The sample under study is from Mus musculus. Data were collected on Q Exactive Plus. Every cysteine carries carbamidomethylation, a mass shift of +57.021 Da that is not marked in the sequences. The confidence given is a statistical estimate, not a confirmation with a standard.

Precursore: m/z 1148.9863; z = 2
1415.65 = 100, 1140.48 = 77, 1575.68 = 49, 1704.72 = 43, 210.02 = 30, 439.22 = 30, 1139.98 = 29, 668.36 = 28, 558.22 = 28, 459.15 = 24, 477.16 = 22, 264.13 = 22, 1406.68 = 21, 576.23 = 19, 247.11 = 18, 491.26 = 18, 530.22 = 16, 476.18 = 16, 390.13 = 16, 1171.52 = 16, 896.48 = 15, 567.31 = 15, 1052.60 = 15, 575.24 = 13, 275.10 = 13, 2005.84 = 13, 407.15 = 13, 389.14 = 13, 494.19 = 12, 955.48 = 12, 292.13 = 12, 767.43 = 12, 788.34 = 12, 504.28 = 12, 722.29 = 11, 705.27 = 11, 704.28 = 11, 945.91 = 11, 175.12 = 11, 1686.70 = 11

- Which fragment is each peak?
  264.13 → a2
275.10 → b2-17
292.13 → b2
389.14 → b3-18
390.13 → b3-17
407.15 → b3
439.22 → y3
476.18 → b4-18
477.16 → b4-17
494.19 → b4
567.31 → y4
575.24 → b5-18
576.23 → b5-17
668.36 → y5
704.28 → b6-18
705.27 → b6-17
722.29 → b6
767.43 → y6
788.34 → y12(2+)
896.48 → y7
945.91 → y15(2+)
1139.98 → precursor-18(2+)
1140.48 → precursor-17(2+)
1171.52 → y9
1415.65 → y11
1575.68 → y12
1686.70 → y13-18
1704.72 → y13
2005.84 → y16

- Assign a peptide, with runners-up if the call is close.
  QYDSVECPFCDEVTKYEK (prob. 99%)

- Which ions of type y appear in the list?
  y3, y4, y5, y6, y7, y9, y11, y12, y13, y15 and y16.

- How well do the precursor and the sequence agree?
  The deviation from the calculated m/z of 1148.9905 is -3.6 ppm.

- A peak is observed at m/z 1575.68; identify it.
  The identity of the m/z 1575.68 peak is y12: the last 12 residues (CPFCDEVTKYEK), charge 1+.

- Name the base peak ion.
  That's y11 at m/z 1415.65, in other words the last 11 residues (PFCDEVTKYEK), charge 1+.